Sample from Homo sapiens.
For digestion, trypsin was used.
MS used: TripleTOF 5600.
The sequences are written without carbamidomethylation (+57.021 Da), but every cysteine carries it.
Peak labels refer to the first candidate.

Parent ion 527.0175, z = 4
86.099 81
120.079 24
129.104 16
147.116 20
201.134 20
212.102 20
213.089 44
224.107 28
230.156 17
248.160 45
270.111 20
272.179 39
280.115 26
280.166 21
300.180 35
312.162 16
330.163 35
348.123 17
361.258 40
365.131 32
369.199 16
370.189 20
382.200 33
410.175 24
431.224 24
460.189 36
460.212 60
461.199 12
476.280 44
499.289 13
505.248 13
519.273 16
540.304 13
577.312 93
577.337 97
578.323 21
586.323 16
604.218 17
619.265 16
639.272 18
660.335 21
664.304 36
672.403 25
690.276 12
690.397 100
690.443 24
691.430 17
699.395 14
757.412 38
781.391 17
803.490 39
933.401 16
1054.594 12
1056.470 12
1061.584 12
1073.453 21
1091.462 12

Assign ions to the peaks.
147.116 is y1 | 248.160 is y2 | 476.280 is y4 | 577.312 is y5 | 690.397 is y6 | 803.490 is y7 | 664.304 is b5 | 933.401 is b8 | 1091.462 is b10 | 129.104 is y1-H2O | 672.403 is y6-H2O | 499.289 is y9-NH3++ | 1054.594 is y10-NH3 | 578.323 is y11-NH3++ | 1073.453 is b10-H2O | 272.179 is a2 | 270.111 is int GPD | 365.131 is int CFG | 86.099 is imm(L/I) | 120.079 is imm(F)

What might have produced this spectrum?
IWCFGPDGTGPNILTDITK
Posterior probability: 99%